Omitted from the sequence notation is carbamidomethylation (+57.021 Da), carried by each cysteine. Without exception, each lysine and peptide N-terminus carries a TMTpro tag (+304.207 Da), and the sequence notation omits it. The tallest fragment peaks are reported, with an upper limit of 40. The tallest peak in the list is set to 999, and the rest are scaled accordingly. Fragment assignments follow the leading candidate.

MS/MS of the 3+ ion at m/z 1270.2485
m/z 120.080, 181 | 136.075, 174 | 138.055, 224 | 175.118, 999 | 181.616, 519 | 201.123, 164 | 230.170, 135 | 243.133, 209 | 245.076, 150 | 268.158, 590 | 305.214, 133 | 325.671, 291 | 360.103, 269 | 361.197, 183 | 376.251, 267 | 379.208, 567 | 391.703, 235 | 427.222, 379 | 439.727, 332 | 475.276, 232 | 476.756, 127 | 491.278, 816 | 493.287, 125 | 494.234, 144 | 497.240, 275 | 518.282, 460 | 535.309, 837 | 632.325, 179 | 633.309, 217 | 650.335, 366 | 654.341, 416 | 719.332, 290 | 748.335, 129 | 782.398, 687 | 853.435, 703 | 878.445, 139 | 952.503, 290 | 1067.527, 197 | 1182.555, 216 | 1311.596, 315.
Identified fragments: Imm-F at 120.080, Imm-Y at 136.075, y1 at 175.118, int IS at 201.123, int EI at 243.133, int DE at 245.076, y4²⁺ at 268.158, cleaved tag at 305.214, y5²⁺ at 325.671, int DDE at 360.103, int GFR at 361.197, b1 at 376.251, y7²⁺ at 439.727, b2 at 491.278, y8²⁺ at 497.240, y4-NH3 at 518.282, y4 at 535.309, y5-H2O at 632.325, y5-NH3 at 633.309, y5 at 650.335, b3 at 654.341, y12²⁺ at 719.332, y6-NH3 at 748.335, b4 at 782.398, b5 at 853.435, y7 at 878.445, b6 at 952.503, b7 at 1067.527, b8 at 1182.555, b9 at 1311.596
Possible sequences:
  ADYQAVDDEIEANLEEFDISEDDIDDGFRR (very high)
Modifications: only the fixed ones | Formula: C156[13C]7H243N39[15N]2O64 | Theoretical neutral mass: 3807.7196 Da | Precursor error: +1.1 ppm | Backbone bonds with an ion: 15 of 29 | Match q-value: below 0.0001

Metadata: In terms of species, the sample is from Homo sapiens. Sample details: strain: RPE1; material: cells; tmt mix: wild type and Cdh1 mutant, barasertib and untreated. Enzymatic digestion was performed using trypsin. The measurements used Orbitrap Eclipse as the mass spectrometer and HCD for fragmentation.